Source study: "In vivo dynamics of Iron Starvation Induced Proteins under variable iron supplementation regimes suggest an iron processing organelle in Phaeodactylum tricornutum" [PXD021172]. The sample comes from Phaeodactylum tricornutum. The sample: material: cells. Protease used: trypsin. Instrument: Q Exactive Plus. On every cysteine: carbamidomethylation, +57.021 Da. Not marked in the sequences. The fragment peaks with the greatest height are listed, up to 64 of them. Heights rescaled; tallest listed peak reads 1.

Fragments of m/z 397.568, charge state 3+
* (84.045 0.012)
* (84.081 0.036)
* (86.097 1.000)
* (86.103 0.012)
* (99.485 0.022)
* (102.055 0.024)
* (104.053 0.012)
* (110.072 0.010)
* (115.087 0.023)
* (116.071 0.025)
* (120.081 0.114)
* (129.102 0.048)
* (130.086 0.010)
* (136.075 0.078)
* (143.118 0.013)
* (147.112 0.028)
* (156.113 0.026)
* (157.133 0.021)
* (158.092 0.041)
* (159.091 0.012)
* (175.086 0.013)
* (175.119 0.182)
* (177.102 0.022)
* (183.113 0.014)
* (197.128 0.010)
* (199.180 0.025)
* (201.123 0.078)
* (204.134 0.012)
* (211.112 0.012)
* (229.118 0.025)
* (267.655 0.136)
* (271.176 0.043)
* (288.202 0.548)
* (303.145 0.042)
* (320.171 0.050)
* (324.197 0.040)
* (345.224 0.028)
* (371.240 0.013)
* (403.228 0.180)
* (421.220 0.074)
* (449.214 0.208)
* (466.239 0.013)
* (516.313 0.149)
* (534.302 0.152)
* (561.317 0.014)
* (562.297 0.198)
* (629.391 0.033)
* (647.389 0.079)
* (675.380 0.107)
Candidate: YREILLDLR
Assignment confidence: very strong
Modified residues: none; Calculated monoisotopic mass: 1189.6819 Da; Backbone bonds with an ion: 7 of 8; Protein match: Golgi SNAP receptor complex member 1 (PTTT1_LOCUS48214, A0A8J9X7V9); Position in protein: 65-73; Organism: Phaeodactylum tricornutum; Observed mass: 1189.682 Da; Order taken from the database: Y1-R2
Interpreted peaks:
* (84.045 0.012) <imm E-H2O>
* (84.081 0.036) <unassigned>
* (86.097 1.000) <imm L/I>
* (86.103 0.012) <unassigned>
* (99.485 0.022) <unassigned>
* (102.055 0.024) <imm E>
* (104.053 0.012) <unassigned>
* (110.072 0.010) <unassigned>
* (115.087 0.023) <unassigned>
* (116.071 0.025) <unassigned>
* (120.081 0.114) <unassigned>
* (129.102 0.048) <unassigned>
* (130.086 0.010) <unassigned>
* (136.075 0.078) <imm Y>
* (143.118 0.013) <unassigned>
* (147.112 0.028) <unassigned>
* (156.113 0.026) <unassigned>
* (157.133 0.021) <unassigned>
* (158.092 0.041) <y1-NH3>
* (159.091 0.012) <unassigned>
* (175.086 0.013) <unassigned>
* (175.119 0.182) <y1>
* (177.102 0.022) <unassigned>
* (183.113 0.014) <unassigned>
* (197.128 0.010) <unassigned>
* (199.180 0.025) <unassigned>
* (201.123 0.078) <internal LD-CO>
* (204.134 0.012) <unassigned>
* (211.112 0.012) <unassigned>
* (229.118 0.025) <internal LD>
* (267.655 0.136) <unassigned>
* (271.176 0.043) <y2-NH3>
* (288.202 0.548) <y2>
* (303.145 0.042) <b2-NH3>
* (320.171 0.050) <b2>
* (324.197 0.040) <unassigned>
* (345.224 0.028) <unassigned>
* (371.240 0.013) <unassigned>
* (403.228 0.180) <y3>
* (421.220 0.074) <a3>
* (449.214 0.208) <b3>
* (466.239 0.013) <unassigned>
* (516.313 0.149) <y4>
* (534.302 0.152) <a4>
* (561.317 0.014) <unassigned>
* (562.297 0.198) <b4>
* (629.391 0.033) <y5>
* (647.389 0.079) <a5>
* (675.380 0.107) <b5>